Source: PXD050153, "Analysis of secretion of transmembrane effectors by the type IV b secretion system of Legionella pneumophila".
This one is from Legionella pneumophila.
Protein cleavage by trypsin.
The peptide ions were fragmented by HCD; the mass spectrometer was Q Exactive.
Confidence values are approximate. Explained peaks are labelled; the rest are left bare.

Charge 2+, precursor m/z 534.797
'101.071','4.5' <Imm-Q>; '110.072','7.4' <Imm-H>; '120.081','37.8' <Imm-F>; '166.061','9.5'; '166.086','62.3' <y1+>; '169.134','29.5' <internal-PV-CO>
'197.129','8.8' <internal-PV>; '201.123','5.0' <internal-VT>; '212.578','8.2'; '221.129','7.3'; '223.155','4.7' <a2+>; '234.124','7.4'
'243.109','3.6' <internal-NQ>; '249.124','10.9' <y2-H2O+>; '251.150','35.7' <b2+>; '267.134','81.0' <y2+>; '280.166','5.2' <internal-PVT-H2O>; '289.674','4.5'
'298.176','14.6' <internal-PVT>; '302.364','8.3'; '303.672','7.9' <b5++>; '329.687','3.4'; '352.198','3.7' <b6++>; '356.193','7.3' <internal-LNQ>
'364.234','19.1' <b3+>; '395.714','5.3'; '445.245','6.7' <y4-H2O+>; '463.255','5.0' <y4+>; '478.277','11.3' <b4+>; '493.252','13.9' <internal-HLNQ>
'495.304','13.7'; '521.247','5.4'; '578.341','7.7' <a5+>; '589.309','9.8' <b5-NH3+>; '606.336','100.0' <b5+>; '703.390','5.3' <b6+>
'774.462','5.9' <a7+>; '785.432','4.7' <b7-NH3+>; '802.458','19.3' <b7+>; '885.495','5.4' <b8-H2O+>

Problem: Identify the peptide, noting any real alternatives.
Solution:
  IHLNQPVTF (0.99)

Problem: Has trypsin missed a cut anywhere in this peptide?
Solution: No missed sites.

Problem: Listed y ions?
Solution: y1, y2 and y4.